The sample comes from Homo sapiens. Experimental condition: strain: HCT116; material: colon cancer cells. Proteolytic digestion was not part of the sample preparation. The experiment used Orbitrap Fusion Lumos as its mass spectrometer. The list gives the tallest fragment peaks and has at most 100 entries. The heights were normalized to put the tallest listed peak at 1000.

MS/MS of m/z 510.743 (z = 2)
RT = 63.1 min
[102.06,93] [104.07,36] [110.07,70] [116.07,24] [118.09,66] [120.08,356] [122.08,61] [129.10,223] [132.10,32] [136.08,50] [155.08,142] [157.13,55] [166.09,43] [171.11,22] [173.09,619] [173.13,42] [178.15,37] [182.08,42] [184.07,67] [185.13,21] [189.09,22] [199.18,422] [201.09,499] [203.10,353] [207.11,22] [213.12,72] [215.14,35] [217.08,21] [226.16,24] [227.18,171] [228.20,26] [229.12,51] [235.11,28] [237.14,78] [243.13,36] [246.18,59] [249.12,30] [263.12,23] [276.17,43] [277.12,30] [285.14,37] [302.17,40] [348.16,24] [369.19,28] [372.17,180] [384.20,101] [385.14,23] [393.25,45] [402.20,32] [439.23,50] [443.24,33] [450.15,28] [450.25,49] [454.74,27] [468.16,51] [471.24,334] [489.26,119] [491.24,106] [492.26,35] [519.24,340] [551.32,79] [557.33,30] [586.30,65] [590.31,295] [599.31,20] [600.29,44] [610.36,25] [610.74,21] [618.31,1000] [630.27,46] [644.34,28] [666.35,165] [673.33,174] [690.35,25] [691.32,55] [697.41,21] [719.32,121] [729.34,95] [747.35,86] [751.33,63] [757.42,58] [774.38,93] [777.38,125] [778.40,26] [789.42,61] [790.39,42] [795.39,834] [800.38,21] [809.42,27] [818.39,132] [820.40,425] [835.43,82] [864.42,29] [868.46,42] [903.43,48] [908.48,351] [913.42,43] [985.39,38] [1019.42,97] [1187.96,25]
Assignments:
- 102.06: imm. E
- 110.07: imm. H
- 120.08: imm. F
- 173.09: a2
- 201.09: b2
- 203.10: y2
- 302.17: y3
- 348.16: b3
- 372.17: internal SFH
- 384.20: internal FHV
- 439.23: y4
- 471.24: internal SFHV
- 519.24: internal FSFH
- 586.30: y5
- 673.33: y6
- 691.32: a6
- 719.32: b6
- 790.39: a7
- 800.38: b7-H2O
- 818.39: b7
- 820.40: y7
Proposed peptide: AEFSFHVPS (confidence 99%)
Explained intensity: 38%
Backbone bonds with an ion: 6 of 8
Source protein: Ester hydrolase C11orf54 (C11orf54, Q9H0W9)
Position in protein: 4-12
Species: Homo sapiens
Residues whose order the peaks leave open: A1-E2, P8-S9
Likely co-fragmented peptide: LLEDGTFKV/2 at m/z 511.28, with y1 118.09, b2 227.18, y2 246.18, y3 393.25, y5 551.32, y6 666.35, y7 795.39, y8 908.48